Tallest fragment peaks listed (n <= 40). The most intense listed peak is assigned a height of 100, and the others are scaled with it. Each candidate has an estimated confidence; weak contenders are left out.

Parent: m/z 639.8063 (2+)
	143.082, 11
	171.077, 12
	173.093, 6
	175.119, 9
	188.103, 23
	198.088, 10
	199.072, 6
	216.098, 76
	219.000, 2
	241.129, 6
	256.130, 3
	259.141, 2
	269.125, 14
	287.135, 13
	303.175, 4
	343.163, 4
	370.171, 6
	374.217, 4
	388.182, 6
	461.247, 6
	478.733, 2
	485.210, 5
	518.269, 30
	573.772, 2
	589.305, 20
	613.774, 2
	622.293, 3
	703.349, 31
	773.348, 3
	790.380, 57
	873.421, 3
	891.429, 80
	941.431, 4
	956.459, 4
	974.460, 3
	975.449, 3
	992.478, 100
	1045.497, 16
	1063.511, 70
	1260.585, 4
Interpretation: NTATTSNAGSAQR
ID confidence: near certain, 99%
Could also be: -
Modified residues: none
Elemental formula: C48H83N19O22
Calculated monoisotopic mass: 1277.5960 Da
Organism: Homo sapiens
Interpreted peaks: {"y1 +R": 175.119, "y2 +Q": 303.175, "y3 +A": 374.217, "y4 +S": 461.247, "y5 +G": 518.269, "y6 +A": 589.305, "y7 +N": 703.349, "y8 +S": 790.380, "y9 +T": 891.429, "y10 +T": 992.478, "y11 +A": 1063.511, "b2 +NT": 216.098, "b3 +A": 287.135, "b4 +T": 388.182, "y8-NH3": 773.348, "y9-H2O": 873.421, "y10-H2O": 974.460, "y10-NH3": 975.449, "y11-H2O": 1045.497, "y12-H2O 2+": 573.772, "b2-H2O": 198.088, "b2-NH3": 199.072, "b3-H2O": 269.125, "b4-H2O": 370.171, "a2": 188.103, "a3": 259.141, "internal-TA": 173.093}

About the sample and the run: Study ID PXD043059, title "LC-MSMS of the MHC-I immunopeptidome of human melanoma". Organism of origin: Homo sapiens. Conditions of this sample: extract: MHC class I immunoprecipitated peptides. The peptides were analyzed without enzymatic digestion. Instrument of acquisition: orbitrap.